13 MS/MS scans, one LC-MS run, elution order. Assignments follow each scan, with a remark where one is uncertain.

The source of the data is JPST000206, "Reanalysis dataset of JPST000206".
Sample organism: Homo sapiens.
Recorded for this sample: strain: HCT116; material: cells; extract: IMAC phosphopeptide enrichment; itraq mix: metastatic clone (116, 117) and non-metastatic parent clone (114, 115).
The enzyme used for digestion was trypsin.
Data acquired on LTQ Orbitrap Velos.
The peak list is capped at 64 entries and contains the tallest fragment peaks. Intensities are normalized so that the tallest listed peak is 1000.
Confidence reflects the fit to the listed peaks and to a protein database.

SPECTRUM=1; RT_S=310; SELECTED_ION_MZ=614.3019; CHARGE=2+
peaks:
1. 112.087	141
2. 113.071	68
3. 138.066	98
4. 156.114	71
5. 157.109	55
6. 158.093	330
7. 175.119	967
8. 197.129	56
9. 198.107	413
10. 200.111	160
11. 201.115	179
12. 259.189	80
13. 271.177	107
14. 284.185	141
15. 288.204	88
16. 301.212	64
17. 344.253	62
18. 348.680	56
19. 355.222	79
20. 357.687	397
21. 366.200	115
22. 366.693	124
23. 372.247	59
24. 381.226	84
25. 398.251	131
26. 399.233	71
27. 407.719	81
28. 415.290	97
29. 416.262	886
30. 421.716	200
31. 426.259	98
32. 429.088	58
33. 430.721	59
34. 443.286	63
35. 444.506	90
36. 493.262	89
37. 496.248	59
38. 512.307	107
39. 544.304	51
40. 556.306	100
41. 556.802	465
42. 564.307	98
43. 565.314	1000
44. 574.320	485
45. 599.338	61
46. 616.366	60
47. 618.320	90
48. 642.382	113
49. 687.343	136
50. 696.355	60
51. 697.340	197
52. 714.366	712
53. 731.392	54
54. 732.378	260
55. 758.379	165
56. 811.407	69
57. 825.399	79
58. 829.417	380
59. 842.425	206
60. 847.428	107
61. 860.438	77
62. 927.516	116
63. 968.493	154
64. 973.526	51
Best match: [iTRAQ4plex]-RAAS[Phospho]SDQLR
Certainty: more likely than not
Competing matches: [iTRAQ4plex]-RAASS[Phospho]DQLR [less likely]
From protein: Tight junction protein 2 (TJP2, Q9UDY2)
Measured neutral mass: 1226.589 Da
Fragment annotation for the leading candidate:
175.119 y1
288.204 y2
416.262 y3
618.320 y5
301.212 b1
372.247 b2
443.286 b3
157.109 y1-18
158.093 y1-17
271.177 y2-17
398.251 y3-18
399.233 y3-17
687.343 y6-98
758.379 y7-98
829.417 y8-98
355.222 b2-17
426.259 b3-17
512.307 b4-98
599.338 b5-98
714.366 b6-98
357.687 b6-98(2+)
842.425 b7-98
421.716 b7-98(2+)
344.253 a2
415.290 a3
565.314 precursor-98(2+)
112.087 imm R-17

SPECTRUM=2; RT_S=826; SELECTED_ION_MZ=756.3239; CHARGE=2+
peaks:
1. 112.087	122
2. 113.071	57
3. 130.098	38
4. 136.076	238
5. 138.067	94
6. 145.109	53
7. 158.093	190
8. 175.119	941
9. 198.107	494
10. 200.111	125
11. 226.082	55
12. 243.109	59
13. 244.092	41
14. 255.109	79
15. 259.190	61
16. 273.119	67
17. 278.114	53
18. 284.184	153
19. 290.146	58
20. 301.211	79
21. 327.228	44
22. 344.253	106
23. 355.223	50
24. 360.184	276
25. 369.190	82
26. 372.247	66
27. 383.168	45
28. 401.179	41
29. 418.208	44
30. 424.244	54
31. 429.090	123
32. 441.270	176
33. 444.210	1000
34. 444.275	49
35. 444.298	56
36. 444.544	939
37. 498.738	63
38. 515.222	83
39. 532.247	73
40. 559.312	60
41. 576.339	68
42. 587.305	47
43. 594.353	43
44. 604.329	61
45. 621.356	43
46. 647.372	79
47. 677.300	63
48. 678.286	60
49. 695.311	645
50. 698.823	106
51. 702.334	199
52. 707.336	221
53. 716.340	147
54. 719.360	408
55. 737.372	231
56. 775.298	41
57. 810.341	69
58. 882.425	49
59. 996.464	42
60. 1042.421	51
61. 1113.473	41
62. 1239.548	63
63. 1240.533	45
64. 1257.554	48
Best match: [iTRAQ4plex]-RAS[Phospho]YDYNQDR
Certainty: almost certain
Chemical formula: C57[13C]3H91N19[15N]O24P
Theoretical neutral mass: 1510.6324 Da
Mass error: +0.6 ppm
Cleavages seen: 8 of 9
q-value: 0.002
From protein: Msx2-interacting protein (SPEN, Q96T58)
Measured neutral mass: 1510.633 Da
Fragment annotation:
175.119 y1
290.146 y2
418.208 y3
532.247 y4
695.311 y5
810.341 y6
301.211 b1
372.247 b2
158.093 y1-17
273.119 y2-17
401.179 y3-17
515.222 y4-17
677.300 y5-18
678.286 y5-17
1042.421 y8-98
1113.473 y9-98
355.223 b2-17
441.270 b3-98
604.329 b4-98
719.360 b5-98
360.184 b5-98(2+)
882.425 b6-98
996.464 b7-98
498.738 b7-98(2+)
1239.548 b9-98
344.253 a2
707.336 precursor-98(2+)
243.109 NQ internal
244.092 QD internal
278.114 YN internal
112.087 imm R-17
136.076 imm Y
145.109 intact tag
1240.533 b9-98 isotope

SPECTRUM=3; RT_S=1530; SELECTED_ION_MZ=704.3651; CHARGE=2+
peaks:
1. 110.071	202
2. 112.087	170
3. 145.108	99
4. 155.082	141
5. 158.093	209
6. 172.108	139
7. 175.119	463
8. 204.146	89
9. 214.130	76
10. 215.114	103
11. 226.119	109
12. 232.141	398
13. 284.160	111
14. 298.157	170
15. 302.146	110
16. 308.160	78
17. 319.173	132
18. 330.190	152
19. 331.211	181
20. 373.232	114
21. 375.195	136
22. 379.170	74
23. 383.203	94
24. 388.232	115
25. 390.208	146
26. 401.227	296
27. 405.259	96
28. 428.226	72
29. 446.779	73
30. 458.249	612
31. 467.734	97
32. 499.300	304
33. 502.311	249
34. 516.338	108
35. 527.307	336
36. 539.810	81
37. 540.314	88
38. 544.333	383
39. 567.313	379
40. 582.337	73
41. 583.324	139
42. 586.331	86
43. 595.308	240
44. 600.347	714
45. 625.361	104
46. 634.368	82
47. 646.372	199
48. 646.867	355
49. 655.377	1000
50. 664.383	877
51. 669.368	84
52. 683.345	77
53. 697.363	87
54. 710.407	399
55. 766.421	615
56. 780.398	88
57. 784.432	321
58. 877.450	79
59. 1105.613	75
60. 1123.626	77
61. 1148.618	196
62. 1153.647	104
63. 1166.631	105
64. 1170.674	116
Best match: [iTRAQ4plex]-SVGRPS[Phospho]PLASGR
Certainty: almost certain
Chemical formula: C53[13C]3H99N19[15N]O20P
Theoretical neutral mass: 1406.7153 Da
Mass error: +0.2 ppm
Cleavages seen: 8 of 11
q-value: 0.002
From protein: USP6 N-terminal-like protein (USP6NL, Q92738)
Measured neutral mass: 1406.716 Da
Fragment annotation:
175.119 y1
319.173 y3
390.208 y4
600.347 y6
232.141 b1
331.211 b2
388.232 b3
544.333 b4
158.093 y1-17
214.130 y2-18
215.114 y2-17
302.146 y3-17
582.337 y6-18
583.324 y6-17
669.368 y7-98
766.421 y8-98
527.307 b4-17
710.407 b6-98
539.810 b10-98(2+)
204.146 a1
516.338 a4
655.377 precursor-98(2+)
112.087 imm R-17
145.108 intact tag
540.314 b10-98(2+) isotope

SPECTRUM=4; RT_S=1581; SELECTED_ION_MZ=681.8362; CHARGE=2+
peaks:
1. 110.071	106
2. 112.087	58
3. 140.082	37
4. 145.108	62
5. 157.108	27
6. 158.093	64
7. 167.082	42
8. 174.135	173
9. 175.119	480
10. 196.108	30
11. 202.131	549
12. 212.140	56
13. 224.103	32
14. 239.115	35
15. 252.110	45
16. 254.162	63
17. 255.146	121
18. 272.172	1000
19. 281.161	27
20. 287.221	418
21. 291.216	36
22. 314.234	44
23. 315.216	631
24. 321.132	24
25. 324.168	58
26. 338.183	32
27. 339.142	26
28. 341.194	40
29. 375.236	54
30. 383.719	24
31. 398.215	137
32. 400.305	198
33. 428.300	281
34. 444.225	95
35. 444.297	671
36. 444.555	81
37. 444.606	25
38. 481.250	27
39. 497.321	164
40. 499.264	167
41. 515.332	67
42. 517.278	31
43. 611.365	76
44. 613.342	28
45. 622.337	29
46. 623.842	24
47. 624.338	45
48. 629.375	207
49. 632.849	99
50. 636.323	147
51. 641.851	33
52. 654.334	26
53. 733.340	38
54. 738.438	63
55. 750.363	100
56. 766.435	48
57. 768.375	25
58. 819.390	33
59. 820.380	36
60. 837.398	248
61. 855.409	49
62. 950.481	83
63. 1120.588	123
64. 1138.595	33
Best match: [iTRAQ4plex]-GLLSNHTGS[Phospho]PR
Certainty: almost certain
Chemical formula: C51[13C]3H92N18[15N]O20P
Theoretical neutral mass: 1361.6575 Da
Mass error: +0.3 ppm
Cleavages seen: 8 of 10
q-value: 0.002
From protein: Chromatin assembly factor 1 subunit A (CHAF1A, Q13111)
Measured neutral mass: 1361.658 Da
Fragment annotation:
175.119 y1
272.172 y2
202.131 b1
315.216 b2
428.300 b3
515.332 b4
629.375 b5
766.435 b6
383.719 b6(2+)
157.108 y1-18
158.093 y1-17
254.162 y2-18
255.146 y2-17
341.194 y3-98
398.215 y4-98
499.264 y5-98
636.323 y6-98
750.363 y7-98
837.398 y8-98
950.481 y9-98
497.321 b4-18
611.365 b5-18
174.135 a1
287.221 a2
400.305 a3
738.438 a6
632.849 precursor-98(2+)
239.115 HT internal
252.110 NH internal
321.132 SNH-18 internal
339.142 SNH internal
110.071 imm H
112.087 imm R-17
145.108 intact tag

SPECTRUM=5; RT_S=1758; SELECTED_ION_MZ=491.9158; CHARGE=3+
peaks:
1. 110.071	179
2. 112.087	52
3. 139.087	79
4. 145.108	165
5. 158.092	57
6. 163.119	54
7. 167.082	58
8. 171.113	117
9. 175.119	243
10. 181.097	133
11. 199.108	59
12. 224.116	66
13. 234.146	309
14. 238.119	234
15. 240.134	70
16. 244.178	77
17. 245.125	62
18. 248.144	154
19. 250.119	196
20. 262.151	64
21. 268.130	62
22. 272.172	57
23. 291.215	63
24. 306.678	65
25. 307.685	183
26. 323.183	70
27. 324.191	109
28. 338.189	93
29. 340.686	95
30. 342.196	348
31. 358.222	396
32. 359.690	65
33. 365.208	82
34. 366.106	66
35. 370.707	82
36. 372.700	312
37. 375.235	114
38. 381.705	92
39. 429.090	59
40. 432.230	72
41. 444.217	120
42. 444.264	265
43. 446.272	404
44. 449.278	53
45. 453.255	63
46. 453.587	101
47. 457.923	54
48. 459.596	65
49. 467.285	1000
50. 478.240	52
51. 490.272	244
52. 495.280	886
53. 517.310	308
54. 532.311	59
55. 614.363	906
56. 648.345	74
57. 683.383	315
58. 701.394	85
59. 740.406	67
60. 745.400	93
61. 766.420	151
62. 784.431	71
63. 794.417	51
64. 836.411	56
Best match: [iTRAQ4plex]-VGGHPTS[Phospho]PAALSR
Certainty: more likely than not
Competing matches: [iTRAQ4plex]-VGGHPT[Phospho]SPAALSR [less likely]
From protein: Dapper homolog 3 (DACT3, Q96B18)
Measured neutral mass: 1472.726 Da
Fragment annotation for the leading candidate:
175.119 y1
262.151 y2
375.235 y3
446.272 y4
517.310 y5
614.363 y6
307.685 y6(2+)
244.178 b1
358.222 b3
495.280 b4
248.144 b4(2+)
158.092 y1-17
245.125 y2-17
683.383 y7-98
342.196 y7-98(2+)
784.431 y8-98
338.189 b6-18(2+)
381.705 b7-98(2+)
467.285 a4
171.113 PT-28 internal
181.097 PT-18 internal
199.108 PT internal
240.134 PAA internal
366.106 PTS[Phospho] internal
110.071 imm H
112.087 imm R-17
145.108 intact tag

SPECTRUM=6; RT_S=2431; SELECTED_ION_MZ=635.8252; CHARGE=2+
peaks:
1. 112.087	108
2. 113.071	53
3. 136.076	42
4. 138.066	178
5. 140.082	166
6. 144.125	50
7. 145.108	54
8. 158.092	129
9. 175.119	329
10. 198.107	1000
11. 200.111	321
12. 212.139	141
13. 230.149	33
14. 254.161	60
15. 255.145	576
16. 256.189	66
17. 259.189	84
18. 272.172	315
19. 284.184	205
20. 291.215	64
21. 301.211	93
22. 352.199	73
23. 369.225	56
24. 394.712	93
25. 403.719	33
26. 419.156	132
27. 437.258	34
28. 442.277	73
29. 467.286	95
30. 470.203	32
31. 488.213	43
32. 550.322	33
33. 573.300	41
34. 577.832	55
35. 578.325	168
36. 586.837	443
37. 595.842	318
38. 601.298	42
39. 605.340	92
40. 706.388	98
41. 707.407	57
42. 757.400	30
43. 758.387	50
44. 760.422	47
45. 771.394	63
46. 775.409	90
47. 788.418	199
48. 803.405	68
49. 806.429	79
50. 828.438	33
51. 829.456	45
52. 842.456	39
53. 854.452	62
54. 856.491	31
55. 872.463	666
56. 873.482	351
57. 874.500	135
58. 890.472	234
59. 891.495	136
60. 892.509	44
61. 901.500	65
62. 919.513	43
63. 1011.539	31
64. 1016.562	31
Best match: [iTRAQ4plex]-RPS[Phospho]TYGIPR
Certainty: highly likely
Chemical formula: C50[13C]3H88N16[15N]O17P
Theoretical neutral mass: 1269.6353 Da
Mass error: +0.5 ppm
Cleavages seen: 6 of 8
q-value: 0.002
From protein: General transcription factor II-I (GTF2I, P78347)
Measured neutral mass: 1269.636 Da
Fragment annotation:
175.119 y1
272.172 y2
442.277 y4
605.340 y5
706.388 y6
301.211 b1
158.092 y1-17
254.161 y2-18
255.145 y2-17
775.409 y7-98
872.463 y8-98
467.286 b3-98
788.418 b6-98
394.712 b6-98(2+)
901.500 b7-98
586.837 precursor-98(2+)
112.087 imm R-17
136.076 imm Y
145.108 intact tag

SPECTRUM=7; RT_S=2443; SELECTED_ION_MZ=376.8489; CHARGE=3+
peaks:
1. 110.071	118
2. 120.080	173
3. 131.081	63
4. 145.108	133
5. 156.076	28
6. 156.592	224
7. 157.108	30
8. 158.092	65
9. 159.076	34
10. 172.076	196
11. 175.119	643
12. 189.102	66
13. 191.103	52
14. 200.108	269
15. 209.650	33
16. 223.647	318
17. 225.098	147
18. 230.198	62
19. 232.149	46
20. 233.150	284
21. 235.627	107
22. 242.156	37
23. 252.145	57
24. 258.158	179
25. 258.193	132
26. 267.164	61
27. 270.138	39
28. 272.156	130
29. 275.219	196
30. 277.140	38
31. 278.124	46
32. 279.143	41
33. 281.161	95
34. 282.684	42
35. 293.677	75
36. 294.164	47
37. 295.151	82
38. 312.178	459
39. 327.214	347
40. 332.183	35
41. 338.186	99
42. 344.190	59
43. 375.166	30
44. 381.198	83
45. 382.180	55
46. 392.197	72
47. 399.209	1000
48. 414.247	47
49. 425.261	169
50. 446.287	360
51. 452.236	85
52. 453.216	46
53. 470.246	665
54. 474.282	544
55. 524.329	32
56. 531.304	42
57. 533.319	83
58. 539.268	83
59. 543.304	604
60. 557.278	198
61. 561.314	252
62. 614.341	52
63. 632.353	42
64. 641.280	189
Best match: [iTRAQ4plex]-IS[Phospho]FSASHR
Certainty: almost certain
Chemical formula: C43[13C]3H74N14[15N]O16P
Theoretical neutral mass: 1127.5247 Da
Mass error: +0.2 ppm
Cleavages seen: 6 of 7
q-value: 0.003
From protein: 6-pyruvoyl tetrahydrobiopterin synthase (PTS, Q03393)
Measured neutral mass: 1127.525 Da
Fragment annotation:
175.119 y1
312.178 y2
156.592 y2(2+)
399.209 y3
200.108 y3(2+)
470.246 y4
235.627 y4(2+)
557.278 y5
279.143 y5(2+)
258.193 b1
157.108 y1-18
158.092 y1-17
294.164 y2-18
295.151 y2-17
381.198 y3-18
382.180 y3-17
191.103 y3-18(2+)
452.236 y4-18
453.216 y4-17
539.268 y5-18
270.138 y5-18(2+)
327.214 b2-98
474.282 b3-98
561.314 b4-98
641.280 b4-18
632.353 b5-98
230.198 a1
344.190 precursor-98(3+)
131.081 SA-28 internal
159.076 SA internal
225.098 SH internal
110.071 imm H
120.080 imm F
145.108 intact tag

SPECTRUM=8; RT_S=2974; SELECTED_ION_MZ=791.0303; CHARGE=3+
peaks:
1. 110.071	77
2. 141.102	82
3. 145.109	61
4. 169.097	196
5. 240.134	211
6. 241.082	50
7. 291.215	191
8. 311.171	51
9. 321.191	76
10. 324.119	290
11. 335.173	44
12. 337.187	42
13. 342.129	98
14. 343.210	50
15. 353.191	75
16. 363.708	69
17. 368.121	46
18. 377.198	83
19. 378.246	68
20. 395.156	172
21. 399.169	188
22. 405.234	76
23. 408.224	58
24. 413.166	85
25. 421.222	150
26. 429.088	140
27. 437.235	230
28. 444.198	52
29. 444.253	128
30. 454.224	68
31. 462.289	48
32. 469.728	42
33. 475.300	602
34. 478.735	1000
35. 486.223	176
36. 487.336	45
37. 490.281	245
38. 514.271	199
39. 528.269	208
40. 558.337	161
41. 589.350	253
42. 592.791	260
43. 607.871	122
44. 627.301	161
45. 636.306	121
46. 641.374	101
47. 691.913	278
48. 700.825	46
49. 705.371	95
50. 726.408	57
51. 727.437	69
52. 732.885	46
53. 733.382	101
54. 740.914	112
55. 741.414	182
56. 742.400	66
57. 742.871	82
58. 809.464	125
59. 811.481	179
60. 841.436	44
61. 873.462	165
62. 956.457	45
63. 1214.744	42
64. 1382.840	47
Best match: [iTRAQ4plex]-TMIVHDDVESEPAM[Oxidation]T[Phospho]PSK[iTRAQ4plex]
Certainty: almost certain
Chemical formula: C91[13C]6H160N23[15N]2O37PS2
Theoretical neutral mass: 2370.0728 Da
Mass error: -1.6 ppm
Cleavages seen: 13 of 17
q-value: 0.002
From protein: Mitogen-activated protein kinase kinase kinase kinase 4 (MAP4K4, O95819)
Measured neutral mass: 2370.069 Da
Fragment annotation:
291.215 y1
378.246 y2
475.300 y3
486.223 y7(2+)
377.198 b2
490.281 b3
589.350 b4
726.408 b5
363.708 b5(2+)
841.436 b6
421.222 b6(2+)
956.457 b7
478.735 b7(2+)
528.269 b8(2+)
592.791 b9(2+)
636.306 b10(2+)
700.825 b11(2+)
558.337 y4-98
705.371 y5-98
353.191 y5-98(2+)
873.462 y7-98
437.235 y7-98(2+)
454.224 y7-64(2+)
469.728 b7-18(2+)
627.301 b10-18(2+)
462.289 a3
141.102 PA-28 internal
169.097 PA internal
368.121 HDD internal
110.071 imm H
145.109 intact tag

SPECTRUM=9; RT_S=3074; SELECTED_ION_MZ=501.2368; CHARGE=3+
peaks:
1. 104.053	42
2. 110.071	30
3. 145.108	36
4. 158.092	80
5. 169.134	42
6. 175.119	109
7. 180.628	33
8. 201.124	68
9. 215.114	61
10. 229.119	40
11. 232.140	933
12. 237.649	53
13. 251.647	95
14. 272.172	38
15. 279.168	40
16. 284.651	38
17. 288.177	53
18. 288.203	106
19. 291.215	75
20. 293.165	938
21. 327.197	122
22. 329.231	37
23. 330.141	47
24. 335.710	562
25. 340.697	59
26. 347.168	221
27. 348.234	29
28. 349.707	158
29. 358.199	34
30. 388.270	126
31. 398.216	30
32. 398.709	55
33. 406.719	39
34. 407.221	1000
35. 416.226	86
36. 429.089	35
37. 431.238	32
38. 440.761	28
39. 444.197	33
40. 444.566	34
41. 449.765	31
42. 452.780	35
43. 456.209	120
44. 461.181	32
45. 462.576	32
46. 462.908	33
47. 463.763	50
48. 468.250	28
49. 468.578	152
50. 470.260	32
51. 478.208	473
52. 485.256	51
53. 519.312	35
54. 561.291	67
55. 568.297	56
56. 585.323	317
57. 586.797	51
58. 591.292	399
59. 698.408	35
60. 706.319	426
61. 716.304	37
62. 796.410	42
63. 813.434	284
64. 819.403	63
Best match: [iTRAQ4plex]-RSNT[Phospho]LDIMDGR
Certainty: almost certain
Chemical formula: C54[13C]3H101N19[15N]O23PS
Theoretical neutral mass: 1500.6878 Da
Mass error: +0.5 ppm
Cleavages seen: 8 of 10
From protein: Protein furry homolog-like (FRYL, O94915)
Measured neutral mass: 1500.689 Da
Fragment annotation:
175.119 y1
232.140 y2
347.168 y3
478.208 y4
591.292 y5
706.319 y6
819.403 y7
251.647 b3(2+)
456.209 b6(2+)
158.092 y1-17
215.114 y2-17
330.141 y3-17
461.181 y4-17
485.256 b3-17
585.323 b4-98
293.165 b4-98(2+)
698.408 b5-98
349.707 b5-98(2+)
813.434 b6-98
407.221 b6-98(2+)
463.763 b7-98(2+)
586.797 b9-98(2+)
468.578 precursor-98(3+)
201.124 LD-28 internal
229.119 LD internal
104.053 imm M
145.108 intact tag

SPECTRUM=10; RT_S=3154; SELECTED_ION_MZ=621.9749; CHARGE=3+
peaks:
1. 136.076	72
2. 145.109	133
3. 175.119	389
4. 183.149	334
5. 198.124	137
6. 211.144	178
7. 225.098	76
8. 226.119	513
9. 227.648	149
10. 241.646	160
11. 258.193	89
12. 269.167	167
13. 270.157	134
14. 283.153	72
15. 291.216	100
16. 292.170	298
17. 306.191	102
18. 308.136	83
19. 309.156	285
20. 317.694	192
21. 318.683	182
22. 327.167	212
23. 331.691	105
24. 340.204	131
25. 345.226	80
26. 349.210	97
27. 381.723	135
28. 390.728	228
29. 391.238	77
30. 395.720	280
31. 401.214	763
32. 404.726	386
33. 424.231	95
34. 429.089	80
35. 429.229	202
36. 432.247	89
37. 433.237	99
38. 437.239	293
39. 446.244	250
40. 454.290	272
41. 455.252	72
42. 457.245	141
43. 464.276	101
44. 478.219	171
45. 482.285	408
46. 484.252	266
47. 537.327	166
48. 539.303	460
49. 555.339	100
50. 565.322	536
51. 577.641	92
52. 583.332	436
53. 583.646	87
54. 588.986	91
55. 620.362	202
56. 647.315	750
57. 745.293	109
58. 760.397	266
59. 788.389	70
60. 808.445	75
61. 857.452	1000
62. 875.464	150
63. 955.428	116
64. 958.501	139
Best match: [iTRAQ4plex]-ISHTPQTPLYT[Phospho]PER
Certainty: almost certain
Chemical formula: C77[13C]3H127N21[15N]O27P
Theoretical neutral mass: 1862.9050 Da
Mass error: -1.1 ppm
Cleavages seen: 9 of 13
From protein: Treslin (TICRR, Q7Z2Z1)
Measured neutral mass: 1862.903 Da
Fragment annotation:
175.119 y1
401.214 y3
745.293 y5
955.428 y7
478.219 y7(2+)
258.193 b1
345.226 b2
482.285 b3
241.646 b3(2+)
583.332 b4
292.170 b4(2+)
808.445 b6
404.726 b6(2+)
455.252 b7(2+)
484.252 y4-98
647.315 y5-98
760.397 y6-98
857.452 y7-98
429.229 y7-98(2+)
958.501 y8-98
464.276 b3-18
565.322 b4-18
331.691 b5-18(2+)
395.720 b6-18(2+)
446.244 b7-18(2+)
454.290 a3
555.339 a4
183.149 PL-28 internal
198.124 PQ-28 internal
211.144 PL internal
225.098 SH internal
226.119 PQ internal
309.156 TPQ-18 internal
327.167 TPQ internal
136.076 imm Y
145.109 intact tag

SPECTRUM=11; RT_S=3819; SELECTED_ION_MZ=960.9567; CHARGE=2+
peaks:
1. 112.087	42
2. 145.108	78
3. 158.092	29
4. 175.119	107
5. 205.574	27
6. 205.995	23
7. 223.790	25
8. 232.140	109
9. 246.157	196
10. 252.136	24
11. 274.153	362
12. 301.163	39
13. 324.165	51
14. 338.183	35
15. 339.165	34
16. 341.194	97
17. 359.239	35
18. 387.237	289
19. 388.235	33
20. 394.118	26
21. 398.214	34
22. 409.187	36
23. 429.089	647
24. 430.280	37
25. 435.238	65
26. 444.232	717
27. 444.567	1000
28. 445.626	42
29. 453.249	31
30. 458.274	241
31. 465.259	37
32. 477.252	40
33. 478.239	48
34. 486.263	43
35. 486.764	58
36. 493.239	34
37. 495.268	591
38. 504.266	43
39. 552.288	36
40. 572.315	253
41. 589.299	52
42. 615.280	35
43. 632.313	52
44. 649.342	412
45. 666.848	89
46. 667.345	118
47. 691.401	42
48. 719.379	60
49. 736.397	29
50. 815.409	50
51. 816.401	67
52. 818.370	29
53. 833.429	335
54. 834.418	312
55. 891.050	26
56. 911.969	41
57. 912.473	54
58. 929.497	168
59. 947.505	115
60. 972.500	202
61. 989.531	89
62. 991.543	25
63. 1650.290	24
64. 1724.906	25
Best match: [iTRAQ4plex]-ELANFDPSRPGPPS[Phospho]GR
Certainty: more likely than not
Competing matches: [iTRAQ4plex]-ELANFDPS[Phospho]RPGPPSGR [less likely]
From protein: Lipolysis-stimulated lipoprotein receptor (LSR, Q86X29)
Measured neutral mass: 1919.899 Da
Fragment annotation for the leading candidate:
175.119 y1
232.140 y2
274.153 b1
387.237 b2
458.274 b3
572.315 b4
719.379 b5
834.418 b6
158.092 y1-17
301.163 y3-98
398.214 y4-98
495.268 y5-98
552.288 y6-98
649.342 y7-98
989.531 y10-98
816.401 b6-18
246.157 a1
359.239 a2
430.280 a3
691.401 a5
911.969 precursor-98(2+)
252.136 PGP internal
341.194 PSR internal
112.087 imm R-17
145.108 intact tag
388.235 b2 isotope
912.473 precursor-98(2+) isotope

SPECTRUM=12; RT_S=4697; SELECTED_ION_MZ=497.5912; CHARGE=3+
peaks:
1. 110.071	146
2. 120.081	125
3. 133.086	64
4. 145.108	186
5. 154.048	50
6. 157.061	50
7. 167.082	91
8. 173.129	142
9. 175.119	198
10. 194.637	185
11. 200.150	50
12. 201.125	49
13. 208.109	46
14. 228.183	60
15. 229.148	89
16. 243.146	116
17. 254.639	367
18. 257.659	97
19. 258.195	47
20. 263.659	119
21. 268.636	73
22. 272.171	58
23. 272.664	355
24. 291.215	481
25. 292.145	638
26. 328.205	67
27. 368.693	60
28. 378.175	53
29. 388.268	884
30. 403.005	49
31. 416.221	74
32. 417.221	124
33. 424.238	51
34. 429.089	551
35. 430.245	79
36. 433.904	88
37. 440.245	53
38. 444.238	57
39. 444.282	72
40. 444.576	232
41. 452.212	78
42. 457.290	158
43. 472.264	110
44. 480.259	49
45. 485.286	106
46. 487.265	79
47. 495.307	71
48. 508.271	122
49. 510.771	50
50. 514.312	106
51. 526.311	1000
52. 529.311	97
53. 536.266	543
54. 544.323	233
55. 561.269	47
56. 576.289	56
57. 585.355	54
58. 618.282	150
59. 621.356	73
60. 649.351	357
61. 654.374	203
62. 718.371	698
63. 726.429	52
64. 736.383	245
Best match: [iTRAQ4plex]-M[Oxidation]PFLSISS[Phospho]PK[iTRAQ4plex]
Certainty: almost certain
Chemical formula: C59[13C]6H108N13[15N]2O20PS
Theoretical neutral mass: 1489.7495 Da
Mass error: +1.5 ppm
Cleavages seen: 6 of 9
From protein: Neuroblast differentiation-associated protein AHNAK (AHNAK, Q09666)
Measured neutral mass: 1489.752 Da
Fragment annotation:
291.215 y1
388.268 y2
194.637 y2(2+)
292.145 b1
536.266 b3
649.351 b4
736.383 b5
457.290 y3-98
229.148 y3-98(2+)
544.323 y4-98
272.664 y4-98(2+)
472.264 b3-64
585.355 b4-64
718.371 b5-18
508.271 a3
621.356 a4
173.129 LS-28 internal
201.125 LS internal
120.081 imm F
145.108 intact tag

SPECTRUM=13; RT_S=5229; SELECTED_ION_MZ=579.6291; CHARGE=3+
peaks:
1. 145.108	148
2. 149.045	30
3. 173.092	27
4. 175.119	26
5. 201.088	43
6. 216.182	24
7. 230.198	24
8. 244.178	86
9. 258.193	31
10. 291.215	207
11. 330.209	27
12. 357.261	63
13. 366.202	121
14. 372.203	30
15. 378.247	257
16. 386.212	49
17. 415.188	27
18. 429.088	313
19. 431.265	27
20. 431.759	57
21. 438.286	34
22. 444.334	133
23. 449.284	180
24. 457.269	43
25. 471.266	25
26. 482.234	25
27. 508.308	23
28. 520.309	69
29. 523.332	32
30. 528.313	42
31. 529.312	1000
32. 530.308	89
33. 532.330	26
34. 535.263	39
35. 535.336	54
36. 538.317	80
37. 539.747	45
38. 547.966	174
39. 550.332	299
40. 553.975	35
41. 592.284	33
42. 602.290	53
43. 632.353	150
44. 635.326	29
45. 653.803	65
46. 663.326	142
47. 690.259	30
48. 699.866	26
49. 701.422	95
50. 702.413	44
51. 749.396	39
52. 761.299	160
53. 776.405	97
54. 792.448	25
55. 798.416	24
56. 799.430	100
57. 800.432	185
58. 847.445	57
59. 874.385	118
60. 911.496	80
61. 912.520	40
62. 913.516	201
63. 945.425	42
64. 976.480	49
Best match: [iTRAQ4plex]-TGS[Phospho]YGALAEITASK[iTRAQ4plex]
Certainty: more likely than not
Competing matches: [iTRAQ4plex]-T[Phospho]GSYGALAEITASK[iTRAQ4plex] [less likely]
From protein: Protein phosphatase 1 regulatory subunit 12A (PPP1R12A, O14974)
Measured neutral mass: 1735.865 Da
Fragment annotation for the leading candidate:
291.215 y1
378.247 y2
449.284 y3
550.332 y4
690.259 b5
761.299 b6
874.385 b7
945.425 b8
372.203 b3-98
535.263 b4-98
592.284 b5-98
663.326 b6-98
776.405 b7-98
847.445 b8-98
976.480 b9-98
145.108 intact tag